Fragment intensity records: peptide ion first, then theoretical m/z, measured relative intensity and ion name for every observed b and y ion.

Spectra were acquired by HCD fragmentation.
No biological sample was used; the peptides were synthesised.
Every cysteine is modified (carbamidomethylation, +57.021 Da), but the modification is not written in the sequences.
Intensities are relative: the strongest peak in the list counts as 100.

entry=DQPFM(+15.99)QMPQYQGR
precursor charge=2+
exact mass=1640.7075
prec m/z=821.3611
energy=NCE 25
<p m="232.1404" h="4.00"/> y2
<p m="244.0928" h="7.00"/> b2
<p m="341.1456" h="1.00"/> b3
<p m="360.1990" h="3.00"/> y3
<p m="488.2140" h="1.00"/> b4
<p m="523.2623" h="3.00"/> y4
<p m="577.7577" h="2.00"/> y9^2+
<p m="635.2494" h="2.00"/> b5
<p m="699.8183" h="100.00"/> y11^2+
<p m="748.3737" h="33.01"/> y6
<p m="763.3079" h="2.00"/> b6
<p m="879.4141" h="8.00"/> y7
<p m="894.3484" h="5.00"/> b7
<p m="1007.4727" h="7.00"/> y8
<p m="1154.5082" h="6.00"/> y9
<p m="1301.5765" h="2.00"/> y10
<p m="1398.6293" h="8.00"/> y11

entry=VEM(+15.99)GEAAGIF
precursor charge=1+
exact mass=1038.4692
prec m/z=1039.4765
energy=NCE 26
<p m="229.1183" h="3.00"/> b2
<p m="336.1918" h="1.00"/> y3
<p m="376.1537" h="17.00"/> b3
<p m="407.2289" h="2.00"/> y4
<p m="433.1751" h="11.00"/> b4
<p m="478.2660" h="6.00"/> y5
<p m="562.2177" h="42.99"/> b5
<p m="607.3086" h="2.00"/> y6
<p m="633.2549" h="58.98"/> b6
<p m="664.3301" h="4.00"/> y7
<p m="704.2920" h="74.02"/> b7
<p m="761.3134" h="100.00"/> b8
<p m="811.3655" h="11.00"/> y8
<p m="874.3975" h="91.02"/> b9
<p m="940.4081" h="1.00"/> y9

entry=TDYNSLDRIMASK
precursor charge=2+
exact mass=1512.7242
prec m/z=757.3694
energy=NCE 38
<p m="147.1128" h="77.98"/> y1
<p m="217.0819" h="100.00"/> b2
<p m="234.1448" h="98.00"/> y2
<p m="305.1819" h="50.98"/> y3
<p m="380.1452" h="14.00"/> b3
<p m="436.2224" h="29.00"/> y4
<p m="483.2198" h="8.00"/> b8^2+
<p m="494.1881" h="4.00"/> b4
<p m="510.7790" h="5.00"/> y9^2+
<p m="549.3065" h="6.00"/> y5
<p m="567.8004" h="9.00"/> y10^2+
<p m="581.2202" h="9.00"/> b5
<p m="649.3321" h="21.00"/> y11^2+
<p m="705.4076" h="56.01"/> y6
<p m="706.8456" h="4.00"/> y12^2+
<p m="820.4346" h="37.01"/> y7
<p m="933.5186" h="37.01"/> y8
<p m="965.4323" h="45.00"/> b8
<p m="1020.5507" h="85.99"/> y9
<p m="1078.5164" h="15.00"/> b9
<p m="1134.5936" h="77.00"/> y10
<p m="1209.5569" h="18.99"/> b10
<p m="1280.5940" h="23.00"/> b11
<p m="1297.6569" h="29.00"/> y11
<p m="1367.6260" h="8.00"/> b12
<p m="1412.6838" h="4.00"/> y12

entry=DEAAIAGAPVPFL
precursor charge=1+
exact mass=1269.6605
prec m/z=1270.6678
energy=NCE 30
<p m="245.0768" h="3.00"/> b2
<p m="279.1703" h="8.00"/> y2
<p m="316.1139" h="16.00"/> b3
<p m="376.2231" h="100.00"/> y3
<p m="387.1510" h="26.00"/> b4
<p m="475.2915" h="2.00"/> y4
<p m="500.2351" h="9.00"/> b5
<p m="571.2722" h="5.00"/> b6
<p m="572.3442" h="18.01"/> y5
<p m="628.2937" h="11.00"/> b7
<p m="643.3813" h="2.00"/> y6
<p m="699.3308" h="12.00"/> b8
<p m="771.4399" h="1.00"/> y8
<p m="796.3835" h="3.00"/> b9
<p m="895.4520" h="2.00"/> b10